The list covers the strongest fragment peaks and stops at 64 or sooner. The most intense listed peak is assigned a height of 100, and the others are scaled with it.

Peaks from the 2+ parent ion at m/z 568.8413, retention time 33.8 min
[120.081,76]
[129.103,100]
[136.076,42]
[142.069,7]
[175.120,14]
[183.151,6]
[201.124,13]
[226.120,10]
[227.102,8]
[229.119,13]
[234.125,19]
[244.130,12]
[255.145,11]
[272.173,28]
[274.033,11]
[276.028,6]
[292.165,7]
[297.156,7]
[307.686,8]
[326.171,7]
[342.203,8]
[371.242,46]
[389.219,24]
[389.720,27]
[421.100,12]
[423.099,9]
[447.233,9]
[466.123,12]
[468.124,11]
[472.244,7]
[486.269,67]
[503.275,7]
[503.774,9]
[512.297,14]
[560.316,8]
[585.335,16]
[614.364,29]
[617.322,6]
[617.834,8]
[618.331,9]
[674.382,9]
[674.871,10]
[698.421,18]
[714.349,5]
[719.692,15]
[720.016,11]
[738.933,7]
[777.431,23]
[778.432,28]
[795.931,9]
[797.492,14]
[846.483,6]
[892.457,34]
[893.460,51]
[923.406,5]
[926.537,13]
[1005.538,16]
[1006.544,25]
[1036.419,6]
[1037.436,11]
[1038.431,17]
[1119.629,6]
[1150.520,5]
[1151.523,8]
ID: LPEVLAEIPR
Probability: 99%
Elemental formula: C52H89N13O15 | Precursor error: +7.0 ppm | Matched intensity: 12% | Cleavages seen: 7 of 9 | Order taken from the database: A6-I8
Peak identities: 175.120: y1, 272.173: y2, 585.335: y5, 698.421: y6, 797.492: y7, 926.537: y8, 512.297: y9^2, 255.145: y2-NH3, 183.151: a2

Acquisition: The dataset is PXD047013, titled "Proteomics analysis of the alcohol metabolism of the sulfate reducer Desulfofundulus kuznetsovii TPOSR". Biological source: Desulfofundulus sp. TPOSR. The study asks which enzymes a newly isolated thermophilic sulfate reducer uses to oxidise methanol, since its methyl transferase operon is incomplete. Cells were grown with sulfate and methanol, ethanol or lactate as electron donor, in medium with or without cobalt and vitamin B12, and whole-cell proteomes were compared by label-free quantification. Experimental condition: strain: TPOSR (DSM 110707); genome: GCF_011393055.1; material: cells; treatment: lactate (20 mM) as electron donor; time: mid-exponential phase. Cleaved with trypsin. Acquisition details: instrument Orbitrap Exploris 480, fragmentation HCD.